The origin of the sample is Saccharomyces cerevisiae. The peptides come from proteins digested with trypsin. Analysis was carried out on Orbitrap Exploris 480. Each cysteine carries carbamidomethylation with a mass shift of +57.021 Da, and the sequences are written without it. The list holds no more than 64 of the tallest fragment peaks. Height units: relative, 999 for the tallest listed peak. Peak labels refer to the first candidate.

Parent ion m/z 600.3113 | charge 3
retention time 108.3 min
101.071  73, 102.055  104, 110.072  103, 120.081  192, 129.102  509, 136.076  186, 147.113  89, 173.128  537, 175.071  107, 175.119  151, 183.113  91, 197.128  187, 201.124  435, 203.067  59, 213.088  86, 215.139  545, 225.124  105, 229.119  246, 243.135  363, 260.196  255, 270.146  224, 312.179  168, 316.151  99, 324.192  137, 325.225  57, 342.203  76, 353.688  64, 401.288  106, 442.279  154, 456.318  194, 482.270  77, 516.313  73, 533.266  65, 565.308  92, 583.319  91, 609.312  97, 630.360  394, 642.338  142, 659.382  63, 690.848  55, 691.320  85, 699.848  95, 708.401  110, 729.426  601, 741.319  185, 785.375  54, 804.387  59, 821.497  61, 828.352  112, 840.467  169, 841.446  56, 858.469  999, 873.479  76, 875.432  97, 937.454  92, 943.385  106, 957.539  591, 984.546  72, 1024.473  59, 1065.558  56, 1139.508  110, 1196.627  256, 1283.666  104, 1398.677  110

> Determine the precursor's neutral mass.
Neutral mass = 3 × (m/z − 1.00728) = 1797.912 Da.

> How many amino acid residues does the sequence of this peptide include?
Residue count: 16.

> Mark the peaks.
a2 at 173.128; b2 at 201.124; y10 at 1196.627; y2 at 260.196; b3-H2O at 270.146; y4 at 456.318; imm. Y at 136.076; internal PDYLHD at 741.319; y11^2 at 642.338; y6 at 708.401; y12 at 1398.677; y11 at 1283.666; imm. H at 110.072; internal SLD at 316.151; y12^2 at 699.848; b2-H2O at 183.113; y8 at 984.546; y7 at 821.497; internal PVK at 325.225; y12-H2O^2 at 690.848

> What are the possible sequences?
LSSLDSPDYLHDPVKI (high)